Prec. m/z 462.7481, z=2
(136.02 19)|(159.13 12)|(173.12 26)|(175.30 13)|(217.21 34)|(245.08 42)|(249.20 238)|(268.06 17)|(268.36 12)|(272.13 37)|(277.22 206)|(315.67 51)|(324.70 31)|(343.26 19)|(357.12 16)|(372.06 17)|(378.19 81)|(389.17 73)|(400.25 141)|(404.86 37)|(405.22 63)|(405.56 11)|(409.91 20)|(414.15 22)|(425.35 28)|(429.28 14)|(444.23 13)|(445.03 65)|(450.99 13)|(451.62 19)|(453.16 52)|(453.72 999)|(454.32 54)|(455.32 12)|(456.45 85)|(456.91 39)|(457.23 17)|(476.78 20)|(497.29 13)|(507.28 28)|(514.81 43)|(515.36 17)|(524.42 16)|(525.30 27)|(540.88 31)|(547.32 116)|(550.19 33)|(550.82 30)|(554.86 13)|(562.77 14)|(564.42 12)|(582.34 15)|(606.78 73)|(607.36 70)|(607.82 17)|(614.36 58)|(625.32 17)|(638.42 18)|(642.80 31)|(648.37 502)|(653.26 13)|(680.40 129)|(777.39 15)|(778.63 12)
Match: LYTFGAPR (almost certain)
Precursor mass error: -5.2 ppm
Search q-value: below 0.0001
Neutral mass: 923.482 Da
Annotated peaks: a2 at 249.20; y2 at 272.13; b2 at 277.22; y6++ at 324.70; b3 at 378.19; y4 at 400.25; precursor-H2O++ at 453.72; b4-H2O at 507.28; b4 at 525.30; y5 at 547.32; y6 at 648.37

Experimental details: The sample analysed here came from Prymnesium parvum. Sample details: strain: 12B1; material: lyophilized cell pellet; extract: tryptic peptides (urea/SDS lysate). Protease: trypsin. Acquired on Orbitrap Fusion with CID. Low-resolution MS/MS; allow 0.5 m/z on fragment masses.